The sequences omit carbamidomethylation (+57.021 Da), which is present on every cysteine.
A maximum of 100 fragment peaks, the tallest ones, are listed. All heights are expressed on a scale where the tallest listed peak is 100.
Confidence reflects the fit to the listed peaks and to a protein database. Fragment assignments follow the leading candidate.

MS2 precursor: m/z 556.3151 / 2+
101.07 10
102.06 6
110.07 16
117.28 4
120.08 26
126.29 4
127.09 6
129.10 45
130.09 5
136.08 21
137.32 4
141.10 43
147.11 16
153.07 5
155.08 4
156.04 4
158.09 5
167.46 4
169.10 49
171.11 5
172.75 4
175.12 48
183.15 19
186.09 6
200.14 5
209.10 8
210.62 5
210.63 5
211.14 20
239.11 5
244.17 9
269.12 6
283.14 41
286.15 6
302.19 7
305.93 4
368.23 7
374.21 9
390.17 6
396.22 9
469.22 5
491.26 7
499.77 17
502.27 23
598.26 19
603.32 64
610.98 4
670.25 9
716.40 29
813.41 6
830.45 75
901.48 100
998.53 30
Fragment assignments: 101.07 imm. Q; 141.10 int. PA-CO; 158.09 y1-NH3; 169.10 int. PA; 175.12 y1; 183.15 a2; 186.09 int. AN; 211.14 b2; 283.14 int. PAN; 286.15 y2-NH3; 368.23 a4; 374.21 y3; 396.22 b4; 491.26 y9-NH3^2; 499.77 y9^2; 502.27 y4; 603.32 y5; 716.40 y6; 813.41 y7-NH3; 830.45 y7; 901.48 y8; 998.53 y9
Potential peptides:
* LPANLTQAQR [high]
Molecular formula: C47H82N16O15
Monoisotopic mass: 1110.6146 Da
Precursor mass error: +1.0 ppm
Explained intensity: 69%
Source protein: phosphogluconate dehydrogenase (NADP(+)-dependent, decarboxylating) (PTTT1_LOCUS6543, A0A8J9RZK2)
Observed mass: 1110.616 Da
Residues whose order the peaks leave open: A8-Q9

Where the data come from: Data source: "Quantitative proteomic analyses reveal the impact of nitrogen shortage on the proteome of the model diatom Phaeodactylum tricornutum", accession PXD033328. Sample from Phaeodactylum tricornutum. 20 µg protein stacked in NuPAGE gel, in-gel trypsin digestion, tip-based strong cation exchange into 4 fractions, C18 desalting; nanoLC (Reprosil C18, 140 min gradient) on Q Exactive HF, data-dependent MS/MS. Recorded for this sample: strain: Pt1 CCMP2561; material: cells; time: 7 days. The protease here was trypsin. The mass spectrometer used was Q Exactive HF, with HCD as the fragmentation method.